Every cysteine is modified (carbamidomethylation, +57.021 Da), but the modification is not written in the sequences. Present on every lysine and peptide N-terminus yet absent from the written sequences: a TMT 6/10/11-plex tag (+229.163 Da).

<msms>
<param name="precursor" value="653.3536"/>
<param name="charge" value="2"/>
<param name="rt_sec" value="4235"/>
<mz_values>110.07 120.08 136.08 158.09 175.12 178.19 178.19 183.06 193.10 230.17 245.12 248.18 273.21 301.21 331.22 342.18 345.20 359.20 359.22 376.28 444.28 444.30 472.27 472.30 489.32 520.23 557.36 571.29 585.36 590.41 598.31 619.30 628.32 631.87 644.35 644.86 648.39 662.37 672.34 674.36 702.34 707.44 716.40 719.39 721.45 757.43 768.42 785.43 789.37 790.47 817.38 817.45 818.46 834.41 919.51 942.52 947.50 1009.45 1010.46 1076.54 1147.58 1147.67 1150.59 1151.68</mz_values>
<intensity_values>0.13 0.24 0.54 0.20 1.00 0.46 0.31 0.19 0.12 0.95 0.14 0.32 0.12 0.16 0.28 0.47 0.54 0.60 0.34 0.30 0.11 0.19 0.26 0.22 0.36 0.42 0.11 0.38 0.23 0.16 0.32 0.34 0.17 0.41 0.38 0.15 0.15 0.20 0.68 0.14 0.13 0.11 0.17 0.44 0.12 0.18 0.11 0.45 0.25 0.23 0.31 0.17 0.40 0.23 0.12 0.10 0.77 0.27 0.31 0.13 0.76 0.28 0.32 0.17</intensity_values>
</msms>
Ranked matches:
1) EIW[Trp->Kynurenin]GVEPSR (90%)
Chemical formula: C55[13C]4H93N14[15N]O18; Theoretical neutral mass: 1304.6928 Da; Error: -0.1 ppm; Explained intensity: 37%; Cleavages seen: 7 of 8; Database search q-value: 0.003; Precursor neutral mass: 1304.693 Da
Annotated peaks: 175.12: y1 | 359.20: y3 | 834.41: y7 | 359.22: b1 | 472.30: b2 | 662.37: b3 | 719.39: b4 | 818.46: b5 | 947.50: b6 | 158.09: y1-NH3 | 245.12: y2-NH3 | 342.18: y3-NH3 | 817.38: y7-NH3 | 331.22: a1 | 444.30: a2 | 790.47: a5 | 919.51: a6 | 230.17: cleaved tag

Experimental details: Organism: Homo sapiens. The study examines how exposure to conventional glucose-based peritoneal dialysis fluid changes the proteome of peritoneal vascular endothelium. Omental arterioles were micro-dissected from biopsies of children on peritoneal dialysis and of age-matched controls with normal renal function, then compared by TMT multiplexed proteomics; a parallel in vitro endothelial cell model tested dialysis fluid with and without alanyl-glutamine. Cleavage enzyme: trypsin. Note that the data were acquired on Q Exactive with HCD fragmentation.